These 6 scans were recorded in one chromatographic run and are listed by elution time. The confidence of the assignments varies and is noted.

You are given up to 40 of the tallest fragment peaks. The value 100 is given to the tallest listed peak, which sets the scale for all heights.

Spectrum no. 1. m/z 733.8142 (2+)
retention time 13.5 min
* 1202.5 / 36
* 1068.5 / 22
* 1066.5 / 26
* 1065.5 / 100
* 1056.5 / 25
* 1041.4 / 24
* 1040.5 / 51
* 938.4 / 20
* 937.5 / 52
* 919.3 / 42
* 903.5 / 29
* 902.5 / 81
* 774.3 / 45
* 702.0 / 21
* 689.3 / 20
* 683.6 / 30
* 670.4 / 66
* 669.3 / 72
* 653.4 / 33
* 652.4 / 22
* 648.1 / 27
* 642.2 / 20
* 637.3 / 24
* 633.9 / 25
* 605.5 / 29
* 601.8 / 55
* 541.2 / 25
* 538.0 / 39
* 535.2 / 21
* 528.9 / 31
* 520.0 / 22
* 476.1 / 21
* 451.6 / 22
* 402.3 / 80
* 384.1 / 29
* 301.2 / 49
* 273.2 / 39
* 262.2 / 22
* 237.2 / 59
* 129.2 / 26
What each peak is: no assignments
Possible sequences: unassigned

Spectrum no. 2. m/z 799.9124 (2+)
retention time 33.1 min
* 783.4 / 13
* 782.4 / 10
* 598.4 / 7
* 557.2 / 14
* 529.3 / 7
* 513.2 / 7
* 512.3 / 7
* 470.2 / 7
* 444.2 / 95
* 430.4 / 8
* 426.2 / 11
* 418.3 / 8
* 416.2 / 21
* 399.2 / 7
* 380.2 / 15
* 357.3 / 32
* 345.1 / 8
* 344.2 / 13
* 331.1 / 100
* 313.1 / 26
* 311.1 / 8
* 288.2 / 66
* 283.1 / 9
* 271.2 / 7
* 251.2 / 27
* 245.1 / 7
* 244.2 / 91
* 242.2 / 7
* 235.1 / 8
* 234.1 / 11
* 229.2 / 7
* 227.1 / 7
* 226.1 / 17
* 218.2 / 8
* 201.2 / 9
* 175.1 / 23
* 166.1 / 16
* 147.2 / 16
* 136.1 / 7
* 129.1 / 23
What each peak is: 129.1 y1-H2O | 147.2 y1 | 201.2 y2-NH3 | 218.2 y2 | 234.1 b2-NH3 | 251.2 b2 | 331.1 y3 | 380.2 b3 | 418.3 y4
Possible sequences:
1. IHEAMEQQTISIAK (high)
Molecular formula: C68H115N19O23S; Backbone bonds with an ion: 6 of 13; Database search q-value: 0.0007; Protein: DNA replication licensing factor MCM5 (MCM5, P33992); Species: Homo sapiens

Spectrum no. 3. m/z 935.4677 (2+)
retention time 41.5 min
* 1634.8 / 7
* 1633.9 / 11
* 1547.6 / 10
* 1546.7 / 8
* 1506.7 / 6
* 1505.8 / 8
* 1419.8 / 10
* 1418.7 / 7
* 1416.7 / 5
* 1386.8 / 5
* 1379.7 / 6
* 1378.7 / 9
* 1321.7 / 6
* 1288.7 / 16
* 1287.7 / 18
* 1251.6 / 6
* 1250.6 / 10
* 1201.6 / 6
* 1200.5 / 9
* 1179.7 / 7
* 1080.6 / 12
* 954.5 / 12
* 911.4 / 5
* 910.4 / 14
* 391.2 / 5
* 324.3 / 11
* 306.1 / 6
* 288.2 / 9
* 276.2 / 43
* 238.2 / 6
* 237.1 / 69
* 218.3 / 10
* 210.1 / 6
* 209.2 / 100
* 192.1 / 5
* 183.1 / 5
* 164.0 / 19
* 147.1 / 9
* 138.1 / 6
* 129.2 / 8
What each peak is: 129.2 y1-H2O | 147.1 y1 | 209.2 a2 | 218.3 y2 | 237.1 b2 | 306.1 b3-H2O | 324.3 b3 | 910.4 y8 | 911.4 y8 M+1 | 1080.6 y10 | 1179.7 y11 | 1250.6 y12 | 1251.6 y12 M+1 | 1321.7 y13 | 1378.7 y14 | 1379.7 y14 M+1 | 1505.8 b16-H2O | 1506.7 b16-H2O M+1 | 1546.7 y16 | 1547.6 y16 M+1 | 1633.9 y17
Possible sequences:
1. HVSPAGAAVGIPLSEDEAK plus a sodium ion in place of a proton (+21.982 Da), site not determined (high)
Protein: Bifunctional purine biosynthesis protein ATIC (ATIC, P31939); Species: Homo sapiens

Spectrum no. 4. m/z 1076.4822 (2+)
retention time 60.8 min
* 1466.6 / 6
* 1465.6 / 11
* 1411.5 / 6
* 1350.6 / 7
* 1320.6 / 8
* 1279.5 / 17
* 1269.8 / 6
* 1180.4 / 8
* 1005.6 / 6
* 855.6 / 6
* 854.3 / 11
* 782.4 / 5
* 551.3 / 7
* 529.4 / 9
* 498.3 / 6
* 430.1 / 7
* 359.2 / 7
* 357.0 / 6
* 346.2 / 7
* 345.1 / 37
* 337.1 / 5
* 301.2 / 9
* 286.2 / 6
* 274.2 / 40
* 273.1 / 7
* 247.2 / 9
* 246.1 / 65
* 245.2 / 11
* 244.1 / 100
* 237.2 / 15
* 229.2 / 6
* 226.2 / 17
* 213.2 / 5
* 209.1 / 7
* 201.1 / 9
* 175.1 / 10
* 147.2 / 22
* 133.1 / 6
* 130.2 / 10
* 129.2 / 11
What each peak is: no assignments
Possible sequences: unassigned

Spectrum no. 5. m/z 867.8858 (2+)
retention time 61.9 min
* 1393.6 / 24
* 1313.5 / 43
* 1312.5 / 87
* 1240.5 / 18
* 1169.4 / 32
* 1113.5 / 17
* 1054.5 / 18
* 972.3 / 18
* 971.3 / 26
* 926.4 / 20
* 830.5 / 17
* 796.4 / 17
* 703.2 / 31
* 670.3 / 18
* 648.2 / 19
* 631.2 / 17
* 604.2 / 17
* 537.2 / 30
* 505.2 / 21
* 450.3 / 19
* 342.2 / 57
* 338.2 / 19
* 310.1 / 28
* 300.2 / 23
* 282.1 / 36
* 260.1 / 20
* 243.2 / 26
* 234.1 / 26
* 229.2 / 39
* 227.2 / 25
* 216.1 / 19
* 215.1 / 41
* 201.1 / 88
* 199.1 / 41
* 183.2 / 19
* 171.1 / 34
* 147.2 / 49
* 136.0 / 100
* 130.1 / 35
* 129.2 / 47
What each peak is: 129.2 y1-H2O | 136.0 Imm-Y | 147.2 y1 | 201.1 a2 | 229.2 b2 | 310.1 y2 | 342.2 b3 | 1054.5 y8 | 1169.4 y9 | 1312.5 b11 | 1313.5 b11 M+1 | 1393.6 y11
Possible sequences:
1. DLISHDEMFSDIYK with a sodium ion in place of a proton (+21.982 Da) (unlocalised) (high)
Protein: Translationally-controlled tumor protein (TPT1, P13693); Species: Homo sapiens

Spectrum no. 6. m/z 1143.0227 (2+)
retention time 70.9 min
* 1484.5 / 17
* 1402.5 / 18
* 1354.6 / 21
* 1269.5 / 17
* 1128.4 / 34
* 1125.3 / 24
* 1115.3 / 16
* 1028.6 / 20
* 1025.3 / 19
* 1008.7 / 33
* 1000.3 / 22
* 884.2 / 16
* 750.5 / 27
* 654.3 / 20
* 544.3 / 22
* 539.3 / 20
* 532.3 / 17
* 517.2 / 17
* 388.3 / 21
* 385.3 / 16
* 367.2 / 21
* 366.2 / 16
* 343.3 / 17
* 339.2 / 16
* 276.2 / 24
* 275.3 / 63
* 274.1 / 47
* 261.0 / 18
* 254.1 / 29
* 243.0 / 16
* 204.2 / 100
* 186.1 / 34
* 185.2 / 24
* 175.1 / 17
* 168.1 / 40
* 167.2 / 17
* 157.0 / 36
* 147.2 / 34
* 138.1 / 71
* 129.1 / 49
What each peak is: 129.1 a2 | 147.2 y1 | 157.0 b2 | 186.1 y2-H2O | 204.2 y2 | 275.3 y3 | 339.2 a4 | 367.2 b4 | 388.3 y4 | 539.3 y5 | 654.3 y6 or b7 | 884.2 y8 | 1008.7 y18^2 | 1128.4 y10 | 1484.5 y13
Possible sequences:
1. GVIPSSLFLQDDEDDDELAGK plus a sodium ion in place of a proton (+21.982 Da), site not determined (high)
Protein: Wolframin (WFS1, O76024); Species: Homo sapiens

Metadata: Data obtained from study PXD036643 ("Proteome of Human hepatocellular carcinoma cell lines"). The sample was taken from Homo sapiens. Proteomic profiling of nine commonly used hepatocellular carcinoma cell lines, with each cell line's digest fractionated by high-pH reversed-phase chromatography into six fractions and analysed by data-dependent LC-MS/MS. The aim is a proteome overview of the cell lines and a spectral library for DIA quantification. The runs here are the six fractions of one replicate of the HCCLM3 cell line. Conditions of this sample: run type: fraction series; strain: HCCLM3; material: cultured cells; health: hepatocellular carcinoma; medium: DMEM with 10% fetal bovine serum; extract: whole-cell lysate tryptic peptides, high-pH reversed-phase fractionated; fraction: 3. Protease used: trypsin. The fragmentation method was HCD, and the measurements were made on Q Exactive HF. MS2 resolution: low (0.5 m/z tolerance).